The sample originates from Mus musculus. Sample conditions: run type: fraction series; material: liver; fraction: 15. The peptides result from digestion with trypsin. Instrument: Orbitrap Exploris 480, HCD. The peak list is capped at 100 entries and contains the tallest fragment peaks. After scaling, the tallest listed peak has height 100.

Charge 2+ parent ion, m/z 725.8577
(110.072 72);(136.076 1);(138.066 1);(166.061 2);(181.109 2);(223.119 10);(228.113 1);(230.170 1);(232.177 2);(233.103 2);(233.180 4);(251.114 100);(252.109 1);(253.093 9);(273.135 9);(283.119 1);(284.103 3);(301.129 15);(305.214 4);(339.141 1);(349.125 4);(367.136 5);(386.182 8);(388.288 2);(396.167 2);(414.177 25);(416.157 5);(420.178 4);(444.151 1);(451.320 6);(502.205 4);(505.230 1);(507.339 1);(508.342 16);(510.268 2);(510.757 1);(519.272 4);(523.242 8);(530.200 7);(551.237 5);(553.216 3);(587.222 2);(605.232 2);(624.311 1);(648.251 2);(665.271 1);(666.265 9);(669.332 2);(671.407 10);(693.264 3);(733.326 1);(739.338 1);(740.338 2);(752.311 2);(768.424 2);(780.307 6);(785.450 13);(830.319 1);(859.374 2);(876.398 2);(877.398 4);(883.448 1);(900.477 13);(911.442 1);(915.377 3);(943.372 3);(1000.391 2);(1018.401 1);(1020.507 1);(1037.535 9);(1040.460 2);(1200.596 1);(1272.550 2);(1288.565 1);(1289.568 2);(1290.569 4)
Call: (ac)-AHYHDNYGK(tmtpro)
ID confidence: 0.99
Alternatives: none found
Monoisotopic mass: 1449.6962 Da | Mass error: +3.2 ppm | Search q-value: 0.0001 | Source protein: Uricase (Uox, P25688) | Organism: Mus musculus | Measured neutral mass: 1449.701 Da | Residues whose order the peaks leave open: none
Ion assignments: y(1) (451.32), y(2) (508.34), y(3) (671.41), y(4) (785.45), y(5) (900.48), y(6) (1037.54), y(6) 2+ (519.27), y(7) (1200.60), y(8) 2+ (669.33), b(2) (251.11), b(3) (414.18), b(4) (551.24), b(5) (666.27), b(6) (780.31), b(7) (943.37), b(8) (1000.39), y(4)-NH3 (768.42), y(5)-NH3 (883.45), y(6)-NH3 (1020.51), y(6)-H2O 2+ (510.27), y(6)-NH3 2+ (510.76), b(2)-H2O (233.10), b(3)-H2O (396.17), b(5)-H2O (648.25), a(2) (223.12), a(3) (386.18), a(4) (523.24), a(6) (752.31), a(7) (915.38), internal-HD (253.09), internal-HY-CO (273.14), internal-HY (301.13), internal-HDN (367.14), internal-YHD (416.16), internal-YHDN (530.20), internal-HYHD (553.22), immonium H (110.07), immonium Y (136.08), cleaved tag (305.21)